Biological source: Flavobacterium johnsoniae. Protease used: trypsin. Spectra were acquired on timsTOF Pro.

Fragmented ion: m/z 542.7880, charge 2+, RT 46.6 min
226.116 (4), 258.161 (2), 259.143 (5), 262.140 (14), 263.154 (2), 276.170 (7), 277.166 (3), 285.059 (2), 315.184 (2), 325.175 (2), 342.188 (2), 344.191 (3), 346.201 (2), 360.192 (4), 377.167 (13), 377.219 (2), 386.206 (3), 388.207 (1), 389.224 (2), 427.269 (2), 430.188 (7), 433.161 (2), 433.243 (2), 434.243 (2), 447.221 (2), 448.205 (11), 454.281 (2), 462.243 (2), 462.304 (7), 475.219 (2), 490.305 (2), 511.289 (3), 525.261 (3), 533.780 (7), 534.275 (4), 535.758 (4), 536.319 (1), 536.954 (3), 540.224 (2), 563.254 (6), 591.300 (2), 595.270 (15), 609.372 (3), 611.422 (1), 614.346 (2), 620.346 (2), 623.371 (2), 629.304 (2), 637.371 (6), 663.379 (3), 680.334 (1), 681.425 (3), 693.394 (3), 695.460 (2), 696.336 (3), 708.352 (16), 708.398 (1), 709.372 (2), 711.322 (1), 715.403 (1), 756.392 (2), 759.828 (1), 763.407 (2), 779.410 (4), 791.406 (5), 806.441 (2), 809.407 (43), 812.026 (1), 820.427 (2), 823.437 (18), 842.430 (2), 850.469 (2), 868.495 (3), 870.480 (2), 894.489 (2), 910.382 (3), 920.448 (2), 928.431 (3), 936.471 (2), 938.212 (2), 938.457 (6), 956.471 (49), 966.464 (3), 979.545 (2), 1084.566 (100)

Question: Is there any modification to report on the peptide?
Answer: Modifications to report: none.

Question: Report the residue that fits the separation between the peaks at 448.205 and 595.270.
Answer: Measured gap 147.065 versus residue mass 147.068: a match to phenylalanine (F).

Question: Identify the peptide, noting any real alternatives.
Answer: KFTLFADDK [near certain]

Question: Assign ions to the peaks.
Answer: y2+ +DK at 262.14; y3+ +D at 377.17; y4+ +A at 448.21; y5+ +F at 595.27; y6+ +L at 708.35; y7+ +T at 809.41; y8+ +F at 956.47; b2+ +KF at 276.17; b3+ +T at 377.22; b4+ +L at 490.31; b5+ +F at 637.37; b6+ +A at 708.40; b7+ +D at 823.44; b8+ +D at 938.46; y4-H2O+ at 430.19; y7-H2O+ at 791.41; b2-H2O+ at 258.16; b2-NH3+ at 259.14; b3-NH3+ at 360.19; b5-NH3+ at 620.35; b6-NH3++ at 346.20; b8-H2O+ at 920.45; a4+ at 462.30; a5+ at 609.37; precursor-H2O++ at 533.78; precursor-NH3++ at 534.28; precursor+ at 1084.57; internal TLFA at 433.24; internal LFAD at 447.22

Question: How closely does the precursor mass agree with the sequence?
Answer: m/z (calc) = 542.7873; error = +1.3 ppm.